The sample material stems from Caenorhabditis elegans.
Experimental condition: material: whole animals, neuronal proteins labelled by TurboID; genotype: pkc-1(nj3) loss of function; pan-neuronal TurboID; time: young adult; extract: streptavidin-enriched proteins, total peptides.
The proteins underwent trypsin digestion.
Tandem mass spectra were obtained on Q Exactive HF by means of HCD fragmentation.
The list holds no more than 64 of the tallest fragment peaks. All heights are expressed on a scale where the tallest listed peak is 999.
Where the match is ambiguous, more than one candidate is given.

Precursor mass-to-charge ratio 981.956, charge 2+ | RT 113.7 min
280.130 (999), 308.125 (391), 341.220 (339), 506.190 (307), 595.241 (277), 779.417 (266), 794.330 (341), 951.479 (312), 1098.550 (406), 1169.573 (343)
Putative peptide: (cam)-SYSEAQAAFGDGSLFVEK
How sure: tentative, 40%
Runners-up: another sequence or form, tentative, 60%
Neutral mass: 1961.897 Da
Annotation: 280.13 is a2 | 308.13 is b2 | 506.19 is b4-H2O | 595.24 is b5 | 779.42 is y7 | 794.33 is b7 | 951.48 is y9 | 1098.55 is y10 | 1169.57 is y11